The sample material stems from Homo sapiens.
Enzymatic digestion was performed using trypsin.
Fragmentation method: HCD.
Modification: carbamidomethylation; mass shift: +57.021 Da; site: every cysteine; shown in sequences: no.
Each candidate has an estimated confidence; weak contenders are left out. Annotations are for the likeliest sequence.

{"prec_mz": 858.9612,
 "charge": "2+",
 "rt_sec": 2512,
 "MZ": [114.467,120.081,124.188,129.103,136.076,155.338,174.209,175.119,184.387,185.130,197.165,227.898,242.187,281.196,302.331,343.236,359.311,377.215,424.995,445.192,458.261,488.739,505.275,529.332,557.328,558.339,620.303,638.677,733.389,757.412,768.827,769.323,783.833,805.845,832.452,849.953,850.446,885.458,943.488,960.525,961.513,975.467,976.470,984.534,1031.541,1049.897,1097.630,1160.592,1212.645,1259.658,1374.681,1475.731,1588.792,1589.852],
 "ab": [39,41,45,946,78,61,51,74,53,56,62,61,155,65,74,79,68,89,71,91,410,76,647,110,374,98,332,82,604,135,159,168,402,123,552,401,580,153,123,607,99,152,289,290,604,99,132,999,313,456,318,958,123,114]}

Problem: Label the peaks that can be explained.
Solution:
y(1) 175.12
y(3) 377.22
y(4) 505.28
y(5) 620.30
y(6) 733.39
y(7) 832.45
y(8) 960.53
y(9) 1031.54
y(10) 1160.59
y(11) 1259.66
y(12) 1374.68
y(13) 1475.73
y(14) 1588.79
b(2) 242.19
b(3) 343.24
b(4) 458.26
b(5) 557.33
b(7) 757.41
b(8) 885.46
b(9) 984.53
b(10) 1097.63
b(11) 1212.65
y(8)-NH3 943.49
a(5) 529.33
precursor-H2O^2 849.95
precursor-NH3^2 850.45
int. TDVE 445.19

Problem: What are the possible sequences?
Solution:
1) KLTDVEAQVLN[+0.9840]QTTR, 99%

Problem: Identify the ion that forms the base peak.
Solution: The peak at m/z 1160.592 belongs to y(10), i.e. the last 10 residues (EAQVLNQTTR), charge 1+.

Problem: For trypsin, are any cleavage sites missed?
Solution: Cleavage was missed after K1, for a total of 1.

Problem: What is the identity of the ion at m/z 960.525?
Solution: The peak at m/z 960.525 belongs to y(8), i.e. the last 8 residues (QVLNQTTR), charge 1+.